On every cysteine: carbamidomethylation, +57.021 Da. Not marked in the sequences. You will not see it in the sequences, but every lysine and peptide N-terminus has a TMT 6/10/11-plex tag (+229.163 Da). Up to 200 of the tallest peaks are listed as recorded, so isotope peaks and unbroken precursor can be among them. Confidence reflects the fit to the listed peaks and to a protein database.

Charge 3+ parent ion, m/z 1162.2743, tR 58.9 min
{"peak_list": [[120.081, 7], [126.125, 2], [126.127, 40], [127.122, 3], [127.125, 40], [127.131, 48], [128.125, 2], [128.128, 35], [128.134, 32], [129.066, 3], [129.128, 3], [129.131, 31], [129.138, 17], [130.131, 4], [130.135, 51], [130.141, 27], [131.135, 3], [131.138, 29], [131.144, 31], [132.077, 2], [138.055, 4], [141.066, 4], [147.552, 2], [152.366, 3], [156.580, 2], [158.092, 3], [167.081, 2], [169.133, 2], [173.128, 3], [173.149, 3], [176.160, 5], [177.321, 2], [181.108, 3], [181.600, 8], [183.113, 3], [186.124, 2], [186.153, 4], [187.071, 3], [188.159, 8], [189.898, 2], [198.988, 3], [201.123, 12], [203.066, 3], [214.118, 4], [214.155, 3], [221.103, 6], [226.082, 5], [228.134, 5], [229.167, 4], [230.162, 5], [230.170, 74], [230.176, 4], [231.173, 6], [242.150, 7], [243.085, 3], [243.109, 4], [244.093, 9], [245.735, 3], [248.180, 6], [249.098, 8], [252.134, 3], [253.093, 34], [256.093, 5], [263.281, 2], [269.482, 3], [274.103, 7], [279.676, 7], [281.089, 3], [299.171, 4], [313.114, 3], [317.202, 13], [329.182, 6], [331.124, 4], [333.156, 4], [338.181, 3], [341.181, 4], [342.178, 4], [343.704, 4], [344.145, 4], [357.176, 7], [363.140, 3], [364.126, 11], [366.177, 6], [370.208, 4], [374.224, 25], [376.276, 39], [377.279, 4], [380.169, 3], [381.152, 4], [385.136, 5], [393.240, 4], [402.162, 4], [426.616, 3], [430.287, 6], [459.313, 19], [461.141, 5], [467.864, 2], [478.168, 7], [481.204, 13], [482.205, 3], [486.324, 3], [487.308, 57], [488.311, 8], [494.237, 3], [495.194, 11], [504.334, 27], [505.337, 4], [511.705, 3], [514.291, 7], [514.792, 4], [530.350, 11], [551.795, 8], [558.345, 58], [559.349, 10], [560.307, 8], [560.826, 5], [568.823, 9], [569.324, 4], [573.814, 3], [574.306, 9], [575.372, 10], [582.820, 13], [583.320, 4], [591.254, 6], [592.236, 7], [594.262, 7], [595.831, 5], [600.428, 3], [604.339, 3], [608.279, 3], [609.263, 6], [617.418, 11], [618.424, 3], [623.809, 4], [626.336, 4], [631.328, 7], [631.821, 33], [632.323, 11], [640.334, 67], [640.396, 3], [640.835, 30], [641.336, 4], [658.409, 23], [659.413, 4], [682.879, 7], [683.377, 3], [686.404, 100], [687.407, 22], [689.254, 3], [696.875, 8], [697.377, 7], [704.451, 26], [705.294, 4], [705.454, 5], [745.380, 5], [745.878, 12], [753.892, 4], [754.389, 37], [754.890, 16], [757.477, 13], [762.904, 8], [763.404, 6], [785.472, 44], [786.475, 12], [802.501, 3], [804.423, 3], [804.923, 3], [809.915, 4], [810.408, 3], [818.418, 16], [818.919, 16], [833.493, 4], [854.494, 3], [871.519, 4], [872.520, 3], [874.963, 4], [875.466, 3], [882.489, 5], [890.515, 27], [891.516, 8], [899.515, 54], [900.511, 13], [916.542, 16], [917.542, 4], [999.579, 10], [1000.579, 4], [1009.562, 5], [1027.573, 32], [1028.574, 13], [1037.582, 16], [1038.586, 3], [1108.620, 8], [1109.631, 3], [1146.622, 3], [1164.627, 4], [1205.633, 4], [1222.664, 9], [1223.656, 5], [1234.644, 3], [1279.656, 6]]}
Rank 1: SGLAQVNQHDIDQLQSDAINAFGESLQK
P(correct): 0.99
Other contenders: none
Mods: only the fixed ones
Matched intensity: 82%
Backbone bonds with an ion: 23 of 27
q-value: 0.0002
From protein: Nucleoporin 205 (Nup205, A0A8I5ZJ67)
Location: 1987-2014
Organism: Rattus norvegicus
Observed mass: 3483.801 Da
Peak identities: imm(F) (120.08), tag reporter (126.13), tag reporter (126.13), tag reporter (127.12), tag reporter (127.13), tag reporter (127.13), tag reporter (128.13), tag reporter (128.13), tag reporter (128.13), tag reporter (129.13), tag reporter (129.13), tag reporter (129.14), tag reporter (130.13), tag reporter (130.14), tag reporter (130.14), tag reporter (131.14), tag reporter (131.14), tag reporter (131.14), int. SL-CO (173.13), int. SL-H2O (183.11), int. VN-CO (186.12), int. DA (187.07), int. SL (201.12), int. SD (203.07), int. VN (214.12), int. QL-CO (214.16), int. QV (228.13), whole tag (230.17), whole tag isotope (231.17), int. QL (242.15), int. NQ (243.11), int. DQ (244.09), int. HD (253.09), int. SDA-H2O (256.09), int. SDA (274.10), int. AQV (299.17), int. QSD-H2O (313.11), b1 (317.20), int. LQS (329.18), int. QSD (331.12), int. NAF (333.16), int. QVN (342.18), int. DID (344.15), int. IDQ (357.18), int. HDI (366.18), int. QLQ (370.21), b2 (374.22), y1 (376.28), y1 isotope (377.28), int. NQH (380.17), int. QHD (381.15), int. QSDA (402.16), a3 (459.31), int. HDID (481.20), int. HDID isotope (482.21), y2-H2O (486.32), b3 (487.31), b3 isotope (488.31), int. QHDI (494.24), int. NQHD (495.19), y2 (504.33), y2 isotope (505.34), a4 (530.35), b4 (558.35), b4 isotope (559.35), b9-H2O++ (573.81), b9-NH3++ (574.31), b9++ (582.82), b9++ isotope (583.32), y3 (617.42), y3 isotope (618.42), b10-H2O++ (631.33), b10-NH3++ (631.82), b10-NH3++ isotope (632.32), b10++ (640.33), b10++ isotope (640.84), b10++ 2nd isotope (641.34), a5 (658.41), a5 isotope (659.41), b5 (686.40), b5 isotope (687.41), b11++ (696.88), b11++ isotope (697.38), y4 (704.45), y4 isotope (705.45), b12-H2O++ (745.38), b12-NH3++ (745.88), b12++ (754.39), b12++ isotope (754.89), a6 (757.48), b6 (785.47), b6 isotope (786.48), b13++ (818.42), b13++ isotope (818.92), y5 (833.49), a7 (871.52), a7 isotope (872.52), b14++ (874.96), b14++ isotope (875.47), b7-NH3 (882.49), y6 (890.52), y6 isotope (891.52), b7 (899.52), b7 isotope (900.51), a8 (999.58), a8 isotope (1000.58), b8-H2O (1009.56), b8 (1027.57), b8 isotope (1028.57), y7 (1037.58), y7 isotope (1038.59), y8 (1108.62), y8 isotope (1109.63), b9-H2O (1146.62), b9 (1164.63), y9-NH3 (1205.63), y9 (1222.66), b10 (1279.66)

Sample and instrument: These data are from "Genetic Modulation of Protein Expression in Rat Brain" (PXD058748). Derived from Rattus norvegicus. The sample: material: whole brain. Digested with trypsin. The measurements used Orbitrap Fusion as the mass spectrometer and HCD for fragmentation.